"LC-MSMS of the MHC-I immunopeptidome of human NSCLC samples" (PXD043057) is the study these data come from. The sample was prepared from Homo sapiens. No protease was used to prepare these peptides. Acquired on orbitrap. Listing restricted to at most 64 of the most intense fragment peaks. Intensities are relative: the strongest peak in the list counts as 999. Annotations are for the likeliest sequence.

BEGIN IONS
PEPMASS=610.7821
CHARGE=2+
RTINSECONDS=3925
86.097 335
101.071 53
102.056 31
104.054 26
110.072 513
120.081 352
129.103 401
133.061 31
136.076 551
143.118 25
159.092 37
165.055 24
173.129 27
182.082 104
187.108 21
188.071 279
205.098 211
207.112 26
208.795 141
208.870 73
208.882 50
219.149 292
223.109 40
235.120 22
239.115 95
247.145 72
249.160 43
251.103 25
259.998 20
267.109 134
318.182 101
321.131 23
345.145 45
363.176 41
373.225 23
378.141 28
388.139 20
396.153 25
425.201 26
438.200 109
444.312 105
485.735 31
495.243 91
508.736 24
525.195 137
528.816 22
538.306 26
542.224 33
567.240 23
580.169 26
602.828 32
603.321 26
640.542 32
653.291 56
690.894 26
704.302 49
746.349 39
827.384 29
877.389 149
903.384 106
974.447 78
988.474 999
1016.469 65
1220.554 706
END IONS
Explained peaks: 205.10 = y1+ +W | 318.18 = y2+ +L | 267.11 = b2+ +HE | 396.15 = b3+ +E | 525.20 = b4+ +E | 653.29 = b5+ +K | 903.38 = b7+ +SY | 1016.47 = b8+ +L | 508.74 = b8++ | 378.14 = b3-H2O+ | 239.12 = a2+ | 988.47 = a8+ | 1220.55 = parent+ | 86.10 = imm(L/I) | 102.06 = imm(E) | 110.07 = imm(H) | 136.08 = imm(Y) | 159.09 = imm(W)
Match: HEEEKSYLW
Match probability: 99%
Formula: C56H77N13O18
Mass error: -1.1 ppm
Explained intensity: 56%
Cleavages seen: 6 of 8
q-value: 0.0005
Organism: Homo sapiens
Neutral mass: 1219.550 Da
Order not fixed by the main ion series: H1-E2, S6-Y7